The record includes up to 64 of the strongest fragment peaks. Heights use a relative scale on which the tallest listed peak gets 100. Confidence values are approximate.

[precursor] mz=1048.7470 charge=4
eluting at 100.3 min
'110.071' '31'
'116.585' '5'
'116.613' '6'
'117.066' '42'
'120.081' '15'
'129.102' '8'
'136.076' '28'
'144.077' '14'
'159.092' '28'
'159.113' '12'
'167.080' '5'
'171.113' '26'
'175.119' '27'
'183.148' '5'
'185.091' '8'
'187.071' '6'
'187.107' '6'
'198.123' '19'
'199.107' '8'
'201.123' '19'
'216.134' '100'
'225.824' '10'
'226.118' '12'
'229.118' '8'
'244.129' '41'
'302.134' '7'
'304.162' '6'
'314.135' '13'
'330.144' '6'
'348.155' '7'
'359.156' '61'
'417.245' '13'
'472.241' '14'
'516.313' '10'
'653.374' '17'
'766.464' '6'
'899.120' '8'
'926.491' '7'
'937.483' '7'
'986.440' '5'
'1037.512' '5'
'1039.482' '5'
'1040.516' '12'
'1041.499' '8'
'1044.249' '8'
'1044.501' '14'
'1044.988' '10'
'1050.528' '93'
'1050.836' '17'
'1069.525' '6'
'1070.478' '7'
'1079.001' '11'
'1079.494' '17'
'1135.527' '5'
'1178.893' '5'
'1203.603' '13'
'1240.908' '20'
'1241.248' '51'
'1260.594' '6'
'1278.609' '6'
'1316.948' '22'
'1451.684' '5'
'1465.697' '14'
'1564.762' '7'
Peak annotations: 175.119 = y1+ +R; 304.162 = y2+ +E; 417.245 = y3+ +I; 516.313 = y4+ +V; 653.374 = y5+ +H; 766.464 = y6+ +I; 926.491 = y7+ +C(+57.02); 1040.516 = y8+ +N; 1203.603 = y9+ +Y; 1465.697 = y11+ +FD; 1079.001 = y17++; 1135.527 = y18++ +I; 1069.525 = y26+++; 1178.893 = y29+++ +DNV; 1240.908 = y31+++ +GE; 1278.609 = y32+++ +L; 1316.948 = y33+++ +D; 244.129 = b2+ +(+57.02)-SV; 359.156 = b3+ +D; 472.241 = b4+ +L; 986.440 = b9+; 226.118 = b2-H2O+; 1070.478 = b10-NH3+; 117.066 = a1+; 216.134 = a2+; 1044.249 = p-H2O++++; 1044.501 = p-NH3++++; 167.080 = internal-PS-H2O; 171.113 = internal-LG; 185.091 = internal-PS; 187.071 = internal-GE; 201.123 = internal-VT; 229.118 = internal-DL; 330.144 = internal-PSY-H2O; 348.155 = internal-PSY; 110.071 = H immonium; 120.081 = F immonium; 136.076 = Y immonium; 159.092 = W immonium; 1079.494 = y17++ M+1; 1241.248 = y31+++ M+1
Call: (+57.02)-SVDLGEDNVTEQTNHIIIPSYASWFDYNC(+57.02)IHVIER (70%)
Neutral mass: 4190.959 Da

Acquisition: Species of origin: Homo sapiens. Enzyme used for proteolysis: trypsin. Setup: Q Exactive, HCD.